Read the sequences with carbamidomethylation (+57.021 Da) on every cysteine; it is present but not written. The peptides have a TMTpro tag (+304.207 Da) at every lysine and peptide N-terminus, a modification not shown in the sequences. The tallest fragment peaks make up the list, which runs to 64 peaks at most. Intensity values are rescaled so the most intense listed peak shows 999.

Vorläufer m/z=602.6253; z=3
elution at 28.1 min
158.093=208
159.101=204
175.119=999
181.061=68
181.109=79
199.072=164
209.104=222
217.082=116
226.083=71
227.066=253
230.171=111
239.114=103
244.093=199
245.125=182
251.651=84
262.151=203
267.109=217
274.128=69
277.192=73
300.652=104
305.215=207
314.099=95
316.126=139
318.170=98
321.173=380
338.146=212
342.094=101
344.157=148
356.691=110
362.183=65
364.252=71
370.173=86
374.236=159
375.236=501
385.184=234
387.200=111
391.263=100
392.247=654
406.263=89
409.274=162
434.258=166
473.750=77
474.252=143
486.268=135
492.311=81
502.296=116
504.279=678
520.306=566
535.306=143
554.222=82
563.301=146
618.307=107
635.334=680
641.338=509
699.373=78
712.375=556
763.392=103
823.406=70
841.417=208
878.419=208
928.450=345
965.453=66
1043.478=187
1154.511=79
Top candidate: SQDQDSEAHELSR - very strong
Modifications: only the fixed ones
Chemical formula: C66[13C]7H117N21[15N]2O30
Precursor mass error: +1.6 ppm
Cleavages seen: 12 of 12
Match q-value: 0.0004
Protein match: Zinc finger CCCH domain-containing protein 18 (Zc3h18, Q6TQE1)
Assigned peaks: 175.119 is y1+, 635.334 is b3+, 504.279 is y4+, 392.247 is b1+, 520.306 is b2+, 712.375 is y6+, 641.338 is y5+, 375.236 is y3+, 321.173 is y5++, 928.450 is y8+, 209.104 is int(AH), 267.109 is int(HE), 338.146 is int(EAH), 878.419 is b5+, 158.093 is y1-NH3+, 841.417 is y7+, 305.215 is tag ion, 262.151 is y2+, 244.093 is int(QD), 1043.478 is y9+, 245.125 is y2-NH3+, 199.072 is int(SE-H2O), 486.268 is y4-H2O+, 502.296 is b2-H2O+, 217.082 is int(SE), 356.691 is y6++, 618.307 is b3-NH3+, 239.114 is int(HE-CO), 763.392 is b4+, 492.311 is a2+, 1154.511 is y10-NH3+, 181.109 is int(AH-CO), 364.252 is a1+, 823.406 is y7-H2O+, 965.453 is b6+

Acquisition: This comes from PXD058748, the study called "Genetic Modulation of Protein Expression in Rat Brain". Sample species: Rattus norvegicus. Sample conditions: material: whole brain. enzyme=trypsin. Fragmentation: HCD; instrument: Orbitrap Fusion.